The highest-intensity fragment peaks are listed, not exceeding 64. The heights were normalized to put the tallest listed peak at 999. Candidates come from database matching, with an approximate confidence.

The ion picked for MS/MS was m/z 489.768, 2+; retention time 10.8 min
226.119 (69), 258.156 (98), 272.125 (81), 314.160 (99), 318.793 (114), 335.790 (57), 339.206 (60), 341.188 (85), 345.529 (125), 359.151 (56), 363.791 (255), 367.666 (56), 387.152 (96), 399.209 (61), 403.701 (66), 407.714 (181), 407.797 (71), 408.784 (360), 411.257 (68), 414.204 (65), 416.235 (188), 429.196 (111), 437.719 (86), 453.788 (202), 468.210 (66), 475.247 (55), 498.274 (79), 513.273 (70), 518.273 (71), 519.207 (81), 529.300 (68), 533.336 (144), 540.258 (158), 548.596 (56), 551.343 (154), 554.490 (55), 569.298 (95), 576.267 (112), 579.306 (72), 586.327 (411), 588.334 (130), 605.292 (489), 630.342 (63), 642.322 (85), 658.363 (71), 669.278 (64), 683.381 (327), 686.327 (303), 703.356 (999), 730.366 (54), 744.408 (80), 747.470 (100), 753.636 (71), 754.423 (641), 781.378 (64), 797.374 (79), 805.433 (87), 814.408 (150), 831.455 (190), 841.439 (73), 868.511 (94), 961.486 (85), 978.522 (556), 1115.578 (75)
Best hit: FKDDVVQK
Posterior probability: 60%
Also possible: something unlisted (40%)
Observed mass: 977.521 Da
Peak annotations:
226.119 69 unknown
258.156 98 unknown
272.125 81 unknown
314.160 99 unknown
318.793 114 unknown
335.790 57 unknown
339.206 60 unknown
341.188 85 unknown
345.529 125 unknown
359.151 56 unknown
363.791 255 unknown
367.666 56 unknown
387.152 96 unknown
399.209 61 unknown
403.701 66 unknown
407.714 181 unknown
407.797 71 unknown
408.784 360 unknown
411.257 68 unknown
414.204 65 unknown
416.235 188 y7 2+
429.196 111 internal DDVV
437.719 86 unknown
453.788 202 unknown
468.210 66 unknown
475.247 55 unknown
498.274 79 unknown
513.273 70 unknown
518.273 71 unknown
519.207 81 unknown
529.300 68 unknown
533.336 144 unknown
540.258 158 unknown
548.596 56 unknown
551.343 154 unknown
554.490 55 unknown
569.298 95 unknown
576.267 112 unknown
579.306 72 unknown
586.327 411 unknown
588.334 130 y5
605.292 489 b5
630.342 63 unknown
642.322 85 unknown
658.363 71 unknown
669.278 64 unknown
683.381 327 unknown
686.327 303 unknown
703.356 999 y6
730.366 54 unknown
744.408 80 unknown
747.470 100 unknown
753.636 71 unknown
754.423 641 unknown
781.378 64 unknown
797.374 79 unknown
805.433 87 unknown
814.408 150 b7-H2O
831.455 190 y7
841.439 73 unknown
868.511 94 unknown
961.486 85 unknown
978.522 556 precursor
1115.578 75 unknown

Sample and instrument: The protease used was trypsin. These spectra were measured on timsTOF Pro.